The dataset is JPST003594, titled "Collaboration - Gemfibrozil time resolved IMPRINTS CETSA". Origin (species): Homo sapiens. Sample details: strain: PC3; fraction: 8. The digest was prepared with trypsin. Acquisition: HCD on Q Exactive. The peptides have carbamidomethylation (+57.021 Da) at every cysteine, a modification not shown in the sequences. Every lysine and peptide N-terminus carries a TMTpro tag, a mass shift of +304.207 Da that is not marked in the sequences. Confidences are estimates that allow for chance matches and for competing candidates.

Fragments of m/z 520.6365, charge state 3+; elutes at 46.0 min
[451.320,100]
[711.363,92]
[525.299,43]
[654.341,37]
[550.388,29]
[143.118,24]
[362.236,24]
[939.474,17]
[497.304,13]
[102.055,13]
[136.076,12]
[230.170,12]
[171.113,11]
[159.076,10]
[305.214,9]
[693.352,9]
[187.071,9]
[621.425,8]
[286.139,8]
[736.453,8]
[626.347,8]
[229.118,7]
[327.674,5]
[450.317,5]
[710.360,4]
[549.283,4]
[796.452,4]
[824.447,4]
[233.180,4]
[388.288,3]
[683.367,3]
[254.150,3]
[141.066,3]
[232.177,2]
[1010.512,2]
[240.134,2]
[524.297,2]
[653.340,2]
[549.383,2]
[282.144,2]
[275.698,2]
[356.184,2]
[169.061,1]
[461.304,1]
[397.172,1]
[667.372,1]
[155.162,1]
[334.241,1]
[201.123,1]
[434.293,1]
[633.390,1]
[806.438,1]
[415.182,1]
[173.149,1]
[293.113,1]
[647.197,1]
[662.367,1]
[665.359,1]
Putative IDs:
- GYEGIDAVK: very strong
PTMs: only the fixed ones; Chemical formula: C58[13C]14H116N12[15N]4O21; Precursor mass error: +1.6 ppm; Intensity explained: 89%; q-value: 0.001; Protein match: Eukaryotic translation initiation factor 2 subunit 1 (EIF2S1, P05198); Location: 201-209; Species: Homo sapiens; Cleavage: one end was not made by the enzyme; Stretches of unproven order: none
Annotated peaks: 102.055 is E immonium, 136.076 is Y immonium, 143.118 is internal-GI-CO, 159.076 is internal-EG-CO, 169.061 is internal-EG-H2O, 171.113 is internal-GI, 187.071 is internal-EG, 201.123 is internal-ID-CO, 229.118 is internal-ID, 275.698 is y2^2, 286.139 is internal-GID, 293.113 is internal-YE, 305.214 is tag ion, 334.241 is a1, 362.236 is b1, 415.182 is internal-EGID, 434.293 is y1-NH3, 451.320 is y1, 497.304 is a2, 525.299 is b2, 550.388 is y2, 621.425 is y3, 626.347 is a3, 654.341 is b3, 683.367 is a4, 693.352 is b4-H2O, 711.363 is b4, 736.453 is y4, 796.452 is a5, 806.438 is b5-H2O, 824.447 is b5, 939.474 is b6, 1010.512 is b7